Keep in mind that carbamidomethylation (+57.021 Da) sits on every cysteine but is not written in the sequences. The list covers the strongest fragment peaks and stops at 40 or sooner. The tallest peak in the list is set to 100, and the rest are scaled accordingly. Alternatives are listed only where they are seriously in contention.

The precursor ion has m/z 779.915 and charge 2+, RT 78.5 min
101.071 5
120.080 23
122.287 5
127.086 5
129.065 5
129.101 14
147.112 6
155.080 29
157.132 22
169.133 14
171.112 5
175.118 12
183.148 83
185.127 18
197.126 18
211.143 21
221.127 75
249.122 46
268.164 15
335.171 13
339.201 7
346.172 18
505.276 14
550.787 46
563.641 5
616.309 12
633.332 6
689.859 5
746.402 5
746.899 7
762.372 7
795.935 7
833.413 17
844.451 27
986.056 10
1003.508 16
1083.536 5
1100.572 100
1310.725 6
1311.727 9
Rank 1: TFPIPGLAEQGIGMK [99%]
Modifications: none; Monoisotopic mass: 1557.8225 Da; Share of listed intensity explained: 82%; Bonds covered: 10 of 14; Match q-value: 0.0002; Precursor neutral mass: 1557.815 Da; Residues the ladder does not order: T1-F2, G6-L7, G11-I12, G13-M14
Fragment ions: Q immonium (101.071); F immonium (120.080); int PG-CO (127.086); y1-H2O (129.101); y1 (147.112); int PG (155.080); int LA-CO (157.132); int GL (171.112); int PI-CO (183.148); int LA (185.127); int PI (211.143); a2 (221.127); b2 (249.122); int IPG (268.164); y3 (335.171); int PGLA (339.201); b3 (346.172); y5 (505.276); y11^2+ (550.787); y6-NH3 (616.309); y6 (633.332); y7 (762.372); y8 (833.413); y10 (1003.508); y11-NH3 (1083.536); y11 (1100.572)

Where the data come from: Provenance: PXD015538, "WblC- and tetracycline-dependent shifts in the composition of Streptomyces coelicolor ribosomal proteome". The analysed material came from Streptomyces coelicolor A3(2). The sample: strain: A3(2); material: 70S ribosome fraction; genotype: wild type; treatment: untreated. Proteins were proteolysed with trypsin. Instrument: Q Exactive (fragmentation by HCD).